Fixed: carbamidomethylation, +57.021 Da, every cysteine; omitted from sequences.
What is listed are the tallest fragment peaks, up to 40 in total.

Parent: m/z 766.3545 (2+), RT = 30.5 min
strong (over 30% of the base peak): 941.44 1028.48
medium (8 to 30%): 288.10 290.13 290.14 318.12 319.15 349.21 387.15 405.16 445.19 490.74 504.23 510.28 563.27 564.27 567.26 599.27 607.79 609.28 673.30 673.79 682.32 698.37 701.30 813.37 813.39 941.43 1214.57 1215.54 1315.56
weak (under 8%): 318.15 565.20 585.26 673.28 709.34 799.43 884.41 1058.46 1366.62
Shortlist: {"SVMWSGADLEGHSR": "high"}
Modifications: none
Explained intensity: 59%
Bond coverage: 8 of 13
Organism: Caulobacter vibrioides
Stretches of unproven order: S1-V2, E10-R14
Matched peaks:
585.26	y(5)
698.37	y(6)
813.39	y(7)
884.41	y(8)
941.44	y(9)
1028.48	y(10)
1214.57	y(11)
607.79	y(11)++
673.30	y(12)++
318.15	b(3)
504.23	b(4)
567.26	y(5)-H2O
599.27	y(11)-NH3++
701.30	b(7)-H2O
1058.46	b(10)-H2O
387.15	int MWS-H2O
405.16	int MWS

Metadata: The sample derives from Caulobacter vibrioides NA1000. The sample: strain: NA1000; material: whole cells. The peptides result from digestion with trypsin. Instrument of acquisition: timsTOF Pro.